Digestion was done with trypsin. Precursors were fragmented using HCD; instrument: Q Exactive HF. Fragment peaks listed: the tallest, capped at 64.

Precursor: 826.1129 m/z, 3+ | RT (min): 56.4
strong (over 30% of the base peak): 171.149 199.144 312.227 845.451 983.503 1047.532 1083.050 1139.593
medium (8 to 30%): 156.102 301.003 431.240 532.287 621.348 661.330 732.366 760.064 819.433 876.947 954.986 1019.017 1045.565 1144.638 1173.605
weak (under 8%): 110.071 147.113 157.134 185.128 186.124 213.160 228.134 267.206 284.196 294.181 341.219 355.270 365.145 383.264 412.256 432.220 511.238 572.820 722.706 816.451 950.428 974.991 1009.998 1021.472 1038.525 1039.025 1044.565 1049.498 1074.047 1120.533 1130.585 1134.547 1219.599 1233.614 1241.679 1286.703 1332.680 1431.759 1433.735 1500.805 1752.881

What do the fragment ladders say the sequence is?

The 3+ precursor at m/z 826.1129 corresponds to a neutral mass of 2475.317 Da.

Stepping through the y ions from the C-terminus, beginning from water plus a proton (19.018):
y1 147.113: +128.095 = K
y2 294.181: +147.068 = F
y3 431.240: +137.059 = H
y4 532.287: +101.047 = T
y5 661.330: +129.043 = E
y6 732.366: +71.036 = A
y7 845.451: +113.085 = L/I
y? 1045.565: +200.114 = a mass that would fit L/I + S, or T + V
y? 1144.638: +99.073 = V
y? 1500.805: +356.167 = an unresolved gap
y? 1752.881: +252.076 = a mass that would fit D + H
End of the y ladder to MH+: 723.44 = an unresolved gap

b fragments, read from the N-terminus, starting with one proton (1.007):
b2 199.144: +198.137 = a gap consistent with V + V
b3 312.227: +113.083 = L/I
b4 383.264: +71.037 = A
b? 1219.599: +836.335 = an unresolved gap
b? 1332.680: +113.081 = L/I
b? 1431.759: +99.079 = V

The complement of y 1752.881 lies 341.19 from b 383.264: an unresolved gap
The complement of y 1500.805 lies 243.07 from b 1219.599: a mass that would fit D + Q, or E + N

So far the sequence reads (198.137 Da)LA(341.19 Da)(252.076 Da)(243.07 Da)LV(200.114 Da)LAETHFK, with masses in place of the unread parts. Read L as L or I.

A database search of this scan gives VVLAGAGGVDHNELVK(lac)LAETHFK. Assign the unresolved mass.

VV accounts for the 198.137 gap (calc. 198.137).
GAGGV accounts for the 341.19 gap (calc. 341.170).
DH accounts for the 252.076 gap (calc. 252.086).
NE accounts for the 243.07 gap (calc. 243.086).
K(lac) accounts for the 200.114 gap (calc. 200.116).
Total: 2475.312 Da calculated, 2475.317 Da from the precursor.

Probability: 0.90
Explained peaks: 110.071 is Imm-H, 147.113 is y1, 157.134 is int LA-CO, 171.149 is a2, 185.128 is int LA, 199.144 is b2, 213.160 is int VL, 284.196 is int VLA, 294.181 is y2, 312.227 is b3, 341.219 is int VLAG, 355.270 is a4, 383.264 is b4, 431.240 is y3, 532.287 is y4, 572.820 is y9++, 661.330 is y5, 732.366 is y6, 760.064 is y21+++, 819.433 is y13++, 845.451 is y7, 876.947 is y14++, 954.986 is y16++, 974.991 is y17-NH3++, 983.503 is y17++, 1019.017 is y18++, 1038.525 is y19-H2O++, 1039.025 is y19-NH3++, 1045.565 is y8, 1047.532 is y19++, 1074.047 is y20-H2O++, 1083.050 is y20++, 1130.585 is y21-H2O++, 1139.593 is y21++, 1144.638 is y9, 1219.599 is b13, 1332.680 is b14, 1431.759 is b15, 1500.805 is y12, 1752.881 is y14